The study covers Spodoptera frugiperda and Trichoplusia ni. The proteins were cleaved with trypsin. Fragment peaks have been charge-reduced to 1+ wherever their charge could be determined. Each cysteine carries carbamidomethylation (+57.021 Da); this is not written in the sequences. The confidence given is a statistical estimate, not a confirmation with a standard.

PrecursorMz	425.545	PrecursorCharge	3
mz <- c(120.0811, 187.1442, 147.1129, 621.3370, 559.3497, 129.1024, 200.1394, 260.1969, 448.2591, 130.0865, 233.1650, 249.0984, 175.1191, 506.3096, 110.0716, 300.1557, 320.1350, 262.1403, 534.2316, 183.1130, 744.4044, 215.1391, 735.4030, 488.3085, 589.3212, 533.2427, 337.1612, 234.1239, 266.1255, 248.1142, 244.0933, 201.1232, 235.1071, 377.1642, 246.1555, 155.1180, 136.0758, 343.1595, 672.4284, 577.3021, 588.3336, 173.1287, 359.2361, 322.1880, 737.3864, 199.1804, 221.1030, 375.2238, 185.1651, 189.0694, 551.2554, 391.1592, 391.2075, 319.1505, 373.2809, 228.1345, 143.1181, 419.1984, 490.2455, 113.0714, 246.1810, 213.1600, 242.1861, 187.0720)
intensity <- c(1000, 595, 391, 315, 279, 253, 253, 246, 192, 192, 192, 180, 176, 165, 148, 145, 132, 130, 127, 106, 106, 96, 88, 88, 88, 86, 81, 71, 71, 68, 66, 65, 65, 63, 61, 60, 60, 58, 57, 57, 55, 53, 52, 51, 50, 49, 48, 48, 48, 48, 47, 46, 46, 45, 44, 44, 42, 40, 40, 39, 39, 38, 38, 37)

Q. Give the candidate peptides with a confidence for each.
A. QHAVDFEGMLK [99%]

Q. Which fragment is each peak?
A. 120.0811 (imm(F)), 147.1129 (y1), 129.1024 (y1-H2O), 260.1969 (y2), 448.2591 (y4), 130.0865 (y1-NH3), 249.0984 (b2-NH3), 110.0716 (imm(H)), 320.1350 (b3-NH3), 534.2316 (b5-NH3), 533.2427 (b5-H2O), 337.1612 (b3), 266.1255 (b2), 248.1142 (b2-H2O), 577.3021 (y5), 189.0694 (int GM), 551.2554 (b5), 319.1505 (b3-H2O), 242.1861 (y2-H2O), 187.0720 (int EG)

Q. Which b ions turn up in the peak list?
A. b2, b3 and b5.

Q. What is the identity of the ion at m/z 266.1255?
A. At m/z 266.1255 the ion is b2, which denotes the first 2 residues (QH), charge 1+.

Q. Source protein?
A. Splicing factor YJU2 (SFRICE_013445, A0A2H1VU31, Spodoptera frugiperda), residues 164 to 174 (other genes whose proteins hold it: 1).